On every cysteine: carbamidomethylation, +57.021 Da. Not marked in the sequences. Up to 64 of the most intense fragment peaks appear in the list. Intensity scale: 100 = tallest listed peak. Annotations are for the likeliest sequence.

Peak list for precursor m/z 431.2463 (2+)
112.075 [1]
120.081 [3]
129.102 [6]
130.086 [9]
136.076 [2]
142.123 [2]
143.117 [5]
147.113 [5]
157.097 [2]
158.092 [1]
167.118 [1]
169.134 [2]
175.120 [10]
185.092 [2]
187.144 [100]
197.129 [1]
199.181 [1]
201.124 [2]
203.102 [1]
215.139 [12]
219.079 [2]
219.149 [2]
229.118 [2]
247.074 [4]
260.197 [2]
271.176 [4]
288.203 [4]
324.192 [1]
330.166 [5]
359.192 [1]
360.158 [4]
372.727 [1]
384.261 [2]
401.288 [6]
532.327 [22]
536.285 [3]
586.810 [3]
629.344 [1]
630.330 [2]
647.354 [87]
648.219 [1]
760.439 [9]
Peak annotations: y1 +R 175.12; y2 +I 288.20; y3 +L 401.29; y4 +M 532.33; y5 +D 647.35; y6 +L 760.44; b2 +TL 215.14; b3 +D 330.17; y1-17 158.09; y2-17 271.18; y3-17 384.26; y5-18 629.34; y5-17 630.33; b2-18 197.13; a2 187.14; LD-28 internal 201.12; DM-28 internal 219.08; LD internal 229.12; DM internal 247.07; LDM internal 360.16
Peptide call: TLDMLIR (very strong)
Error: -1.1 ppm | Explained intensity: 83% | Bonds covered: 6 of 6 | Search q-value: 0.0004 | Precursor neutral mass: 860.478 Da

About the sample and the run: Organisms in this study: Homo sapiens and Mus musculus. The sample: strain: C57BL/6; material: cerebellum; genotype: wild type; extract: whole tissue lysate (8 M urea); method: Orbitrap Exploris 480. Cleavage enzyme: trypsin. Fragmentation mode: HCD.